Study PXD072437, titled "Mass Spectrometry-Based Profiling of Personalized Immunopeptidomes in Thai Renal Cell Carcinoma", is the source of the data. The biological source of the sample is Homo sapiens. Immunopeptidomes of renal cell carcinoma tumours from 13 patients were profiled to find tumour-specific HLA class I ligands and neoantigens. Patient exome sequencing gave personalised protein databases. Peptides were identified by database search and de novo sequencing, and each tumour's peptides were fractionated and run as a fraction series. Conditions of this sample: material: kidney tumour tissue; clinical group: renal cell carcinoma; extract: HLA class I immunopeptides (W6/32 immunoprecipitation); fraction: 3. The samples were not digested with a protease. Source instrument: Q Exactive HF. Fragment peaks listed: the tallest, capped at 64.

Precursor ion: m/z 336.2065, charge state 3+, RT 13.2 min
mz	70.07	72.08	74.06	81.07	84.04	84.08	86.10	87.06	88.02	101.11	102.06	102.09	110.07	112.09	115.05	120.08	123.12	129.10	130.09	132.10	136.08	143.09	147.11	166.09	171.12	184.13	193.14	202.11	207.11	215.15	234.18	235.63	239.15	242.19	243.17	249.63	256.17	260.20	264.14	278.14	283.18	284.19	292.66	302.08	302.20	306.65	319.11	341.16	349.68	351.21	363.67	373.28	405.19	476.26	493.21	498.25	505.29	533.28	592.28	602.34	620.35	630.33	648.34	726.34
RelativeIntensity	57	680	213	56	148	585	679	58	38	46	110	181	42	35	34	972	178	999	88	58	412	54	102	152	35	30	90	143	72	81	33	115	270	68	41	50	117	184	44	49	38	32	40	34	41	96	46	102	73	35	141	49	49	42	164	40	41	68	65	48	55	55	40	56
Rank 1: VRYGGTLKL (secure)
Theoretical neutral mass: 1005.5971 Da; Matched intensity: 51%; Bonds covered: 5 of 8; Taxon: Homo sapiens; Residues the ladder does not order: V1-G4
Labelled peaks: 72.08 -> Imm-V, 74.06 -> Imm-T, 84.08 -> Imm-K-NH3, 86.10 -> Imm-L/I, 87.06 -> GG-CO internal, 101.11 -> Imm-K, 112.09 -> Imm-R-NH3, 115.05 -> GG internal, 120.08 -> b(2)-NH3++, 132.10 -> y(1), 136.08 -> Imm-Y, 239.15 -> b(2)-NH3, 242.19 -> y(2)-H2O, 243.17 -> y(2)-NH3, 260.20 -> y(2), 373.28 -> y(3), 476.26 -> b(4), 505.29 -> a(5), 533.28 -> b(5)